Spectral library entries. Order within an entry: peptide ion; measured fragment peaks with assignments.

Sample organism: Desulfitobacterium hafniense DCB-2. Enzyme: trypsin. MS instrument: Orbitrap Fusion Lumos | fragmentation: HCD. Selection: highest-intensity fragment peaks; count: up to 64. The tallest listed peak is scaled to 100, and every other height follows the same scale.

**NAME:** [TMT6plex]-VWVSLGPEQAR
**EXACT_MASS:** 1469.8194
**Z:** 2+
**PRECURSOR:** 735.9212
x=230.172 ab=100 id=whole tag, x=1142.601 ab=73 id=y10
x=329.241 ab=57 id=b1, x=1313.707 ab=51
x=301.246 ab=42 id=a1, x=515.322 ab=38 id=b2
x=1312.707 ab=38, x=857.452 ab=37 id=y8
x=701.423 ab=32 id=b4, x=956.521 ab=30 id=y9
x=871.529 ab=29 id=b6, x=1316.715 ab=25
x=1315.716 ab=24, x=614.391 ab=24 id=b3
x=175.120 ab=24 id=y1, x=1241.670 ab=19
x=374.217 ab=18 id=y3, x=657.336 ab=18 id=y6
x=640.309 ab=16 id=y6-17, x=770.420 ab=12 id=y7
x=814.508 ab=12 id=b5, x=355.164 ab=12 id=int(PEQ)
x=683.413 ab=12 id=b4-18, x=227.104 ab=10 id=int(PE)
x=159.093 ab=9 id=immonium W, x=284.126 ab=9 id=int(GPE)
x=158.093 ab=9 id=y1-17, x=583.287 ab=9 id=y5-17
x=600.314 ab=8 id=y5, x=487.327 ab=8 id=a2
x=796.497 ab=8 id=b5-18, x=1097.626 ab=8 id=b8
x=188.161 ab=7, x=1295.686 ab=7
x=258.162 ab=7 id=int(WV-28), x=155.082 ab=6 id=int(GP)
x=586.395 ab=6 id=a3, x=357.191 ab=6 id=y3-17
x=186.154 ab=6, x=412.185 ab=5 id=int(GPEQ)
x=246.158 ab=5 id=y2, x=786.513 ab=5 id=a5
x=339.180 ab=5, x=301.153 ab=5
x=840.426 ab=5 id=y8-17, x=286.157 ab=5 id=int(WV)
x=199.109 ab=4 id=int(PE-28), x=1298.693 ab=4
x=176.161 ab=4, x=1125.577 ab=4 id=y10-17
x=340.164 ab=4, x=173.151 ab=4
x=244.131 ab=4, x=229.131 ab=4 id=y2-17
x=753.393 ab=4 id=y7-17, x=426.201 ab=3 id=int(PEQA)
x=623.282 ab=3, x=1069.631 ab=3 id=a8
x=178.252 ab=3, x=673.428 ab=3 id=a4
x=458.284 ab=3, x=1124.590 ab=3 id=y10-18
x=116.071 ab=3, x=373.189 ab=3 id=int(WVS)
Posterior probability: 0.99

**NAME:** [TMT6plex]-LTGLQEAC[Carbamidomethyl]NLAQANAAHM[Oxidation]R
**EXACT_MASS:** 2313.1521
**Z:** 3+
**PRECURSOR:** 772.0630
x=614.413 ab=100 id=b4, x=742.472 ab=81 id=b5
x=871.516 ab=74 id=b6, x=921.472 ab=72 id=y9-64
x=942.553 ab=61 id=b7, x=501.328 ab=61 id=b3
x=850.435 ab=52 id=y8-64, x=722.375 ab=46 id=y7-64
x=436.262 ab=31, x=651.337 ab=29 id=y6-64
x=1216.629 ab=24 id=b9, x=275.083 ab=22 id=int(C[Carbamidomethyl]N)
x=586.418 ab=22 id=a4, x=133.044 ab=21 id=immonium C(cam)
x=371.740 ab=20, x=985.471 ab=15 id=y9
x=1102.585 ab=14 id=b8, x=343.257 ab=14 id=b1
x=833.409 ab=14, x=444.306 ab=14 id=b2
x=1034.557 ab=14 id=y10-64, x=914.433 ab=14 id=y8
x=466.256 ab=13 id=y4-64, x=786.374 ab=13 id=y7
x=843.521 ab=13 id=a6, x=258.111 ab=13 id=int(QE)
x=665.361 ab=13, x=1148.601 ab=13 id=y11-64
x=241.084 ab=13, x=537.294 ab=13 id=y5-64
x=395.218 ab=12 id=y3-64, x=230.172 ab=11 id=whole tag
x=307.710 ab=11, x=904.446 ab=11
x=175.120 ab=11 id=y1, x=631.440 ab=11
x=1011.576 ab=10, x=714.477 ab=10 id=a5
x=471.781 ab=10, x=258.158 ab=9 id=y2-64
x=378.192 ab=9, x=715.336 ab=9 id=y6
x=101.072 ab=8 id=immonium Q, x=102.056 ab=8 id=immonium E
x=110.072 ab=7 id=immonium H, x=183.078 ab=7
x=1308.631 ab=7 id=y12-64, x=1074.590 ab=7 id=a8
x=200.104 ab=7 id=int(AQ), x=388.168 ab=7 id=int(C[Carbamidomethyl]NL)
x=530.254 ab=6 id=y4, x=459.215 ab=6 id=y3
x=200.141 ab=6 id=int(NL-28), x=914.558 ab=6 id=a7
x=232.077 ab=6 id=int(AC[Carbamidomethyl]), x=315.262 ab=6 id=a1
x=634.311 ab=6, x=343.146 ab=6
x=931.456 ab=5, x=601.292 ab=5 id=y5
x=230.061 ab=5, x=854.490 ab=5 id=b6-17
x=228.136 ab=5 id=int(NL), x=346.121 ab=5 id=int(AC[Carbamidomethyl]N)
Posterior probability: 0.99

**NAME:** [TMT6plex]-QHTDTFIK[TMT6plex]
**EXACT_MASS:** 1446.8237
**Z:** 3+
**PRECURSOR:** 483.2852
x=376.280 ab=100 id=y1, x=489.366 ab=69 id=y2
x=234.153 ab=63, x=356.189 ab=59 id=b4(2+)
x=358.233 ab=51 id=b1, x=495.294 ab=33 id=b2
x=397.708 ab=33 id=b5-18(2+), x=347.183 ab=30 id=b4-18(2+)
x=248.150 ab=30 id=b2(2+), x=230.173 ab=29 id=whole tag
x=120.082 ab=23 id=immonium F, x=636.436 ab=22 id=y3
x=110.072 ab=21 id=immonium H, x=275.672 ab=20
x=298.675 ab=19 id=b3(2+), x=289.669 ab=17 id=b3-18(2+)
x=388.703 ab=14, x=311.191 ab=13
x=330.238 ab=13 id=a1, x=467.298 ab=12 id=a2
x=711.371 ab=12 id=b4, x=406.713 ab=12 id=b5(2+)
x=737.484 ab=11 id=y4, x=334.175 ab=10
x=225.639 ab=10, x=217.084 ab=9 id=int(TD)
x=284.677 ab=9, x=221.131 ab=8 id=int(TF-28)
x=383.710 ab=7, x=852.512 ab=6 id=y5
x=276.661 ab=6, x=384.700 ab=5
x=457.246 ab=5, x=794.409 ab=5 id=b5-18
x=300.122 ab=5 id=int(TDT-18), x=233.167 ab=5
x=812.420 ab=4 id=b5, x=375.695 ab=4
x=247.199 ab=4, x=448.240 ab=4
x=392.716 ab=4, x=189.089 ab=3 id=int(TD-28)
x=176.161 ab=3, x=596.343 ab=3 id=b3
x=171.078 ab=3, x=374.705 ab=3
x=298.183 ab=3, x=173.151 ab=2
x=331.258 ab=2, x=257.156 ab=2
x=199.073 ab=2 id=int(TD-18), x=248.183 ab=2
x=552.316 ab=2, x=249.126 ab=2 id=int(TF)
x=359.253 ab=2 id=y1-17, x=693.360 ab=2 id=b4-18
x=318.133 ab=2 id=int(TDT), x=435.232 ab=2
x=354.145 ab=2 id=int(HTD), x=318.148 ab=2
x=466.251 ab=2, x=768.393 ab=2
x=375.713 ab=2, x=188.161 ab=2
Posterior probability: 0.99

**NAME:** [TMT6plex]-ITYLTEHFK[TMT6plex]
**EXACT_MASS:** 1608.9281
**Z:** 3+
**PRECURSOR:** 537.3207
x=178.252 ab=100, x=903.580 ab=74
x=715.450 ab=72, x=602.365 ab=53
x=246.167 ab=49, x=900.573 ab=47
x=230.171 ab=45 id=whole tag, x=902.581 ab=44
x=110.072 ab=41 id=immonium H, x=899.572 ab=40
x=523.347 ab=35 id=y2, x=175.120 ab=30
x=946.592 ab=29, x=943.589 ab=26
x=376.278 ab=24 id=y1, x=828.535 ab=21
x=959.584 ab=19, x=607.369 ab=17 id=b3
x=286.152 ab=16, x=173.129 ab=14
x=116.071 ab=13, x=962.587 ab=13
x=720.452 ab=12 id=b4, x=399.237 ab=12
x=343.256 ab=12 id=b1, x=330.707 ab=11 id=y3(2+)
x=228.156 ab=10, x=821.503 ab=10 id=b5
x=120.081 ab=10 id=immonium F, x=146.082 ab=10
x=416.265 ab=10, x=658.441 ab=9
x=1310.702 ab=9, x=158.093 ab=9
x=136.076 ab=9 id=immonium Y, x=515.333 ab=8
x=950.537 ab=8 id=b6, x=299.064 ab=8
x=171.122 ab=8, x=282.183 ab=8
x=895.559 ab=8, x=201.124 ab=8
x=404.783 ab=8, x=187.109 ab=8
x=444.305 ab=7 id=b2, x=793.060 ab=7
x=967.573 ab=7, x=115.117 ab=7
x=251.504 ab=7, x=159.113 ab=7
x=449.489 ab=7, x=266.499 ab=6
x=512.279 ab=6, x=398.760 ab=6
x=303.681 ab=6, x=102.056 ab=6 id=immonium E
x=143.119 ab=6, x=156.077 ab=6
x=315.581 ab=6, x=156.529 ab=6
x=153.148 ab=5, x=149.774 ab=5
x=150.498 ab=5, x=111.264 ab=5
Posterior probability: 0.99

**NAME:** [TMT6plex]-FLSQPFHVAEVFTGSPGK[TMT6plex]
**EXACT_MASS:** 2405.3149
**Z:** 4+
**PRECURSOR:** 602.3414
x=433.300 ab=100 id=y2, x=693.880 ab=84
x=530.354 ab=72 id=y3, x=543.804 ab=61 id=b7(2+)
x=120.081 ab=59 id=immonium F, x=178.252 ab=58
x=265.681 ab=44 id=y3(2+), x=693.379 ab=44 id=b10(2+)
x=593.840 ab=41, x=110.072 ab=41 id=immonium H
x=950.542 ab=40, x=705.418 ab=40 id=b4
x=629.359 ab=36, x=949.541 ab=30 id=b6
x=593.338 ab=24 id=b8(2+), x=743.414 ab=21
x=628.856 ab=21 id=b9(2+), x=376.279 ab=21 id=y1
x=530.308 ab=15, x=230.171 ab=14 id=whole tag
x=729.417 ab=12, x=377.241 ab=11 id=b1
x=674.408 ab=11 id=y5, x=677.423 ab=10 id=a4
x=529.807 ab=9, x=231.114 ab=9
x=922.548 ab=9 id=a6 iso1, x=237.135 ab=9 id=int(HV)
x=581.561 ab=9, x=742.914 ab=8 id=b11(2+)
x=1087.609 ab=8, x=687.405 ab=8 id=b4-18
x=921.546 ab=7 id=a6, x=1124.416 ab=7
x=300.157 ab=7 id=int(VAE), x=362.475 ab=7
x=490.326 ab=6 id=b2, x=1508.851 ab=6
x=823.679 ab=6, x=321.335 ab=6
x=1128.954 ab=6, x=184.269 ab=6
x=120.079 ab=6, x=662.530 ab=6
x=675.064 ab=6, x=318.906 ab=6
x=155.083 ab=5 id=int(PG), x=484.449 ab=5
x=133.130 ab=5, x=145.062 ab=5 id=int(GS)
x=153.220 ab=5, x=153.753 ab=5
x=113.235 ab=5, x=169.839 ab=5
x=159.077 ab=5 id=int(TG), x=211.424 ab=5
x=154.565 ab=4, x=184.184 ab=4
x=110.070 ab=4, x=107.571 ab=4
x=107.244 ab=4, x=110.061 ab=4
x=110.599 ab=4, x=107.573 ab=4
Posterior probability: 0.99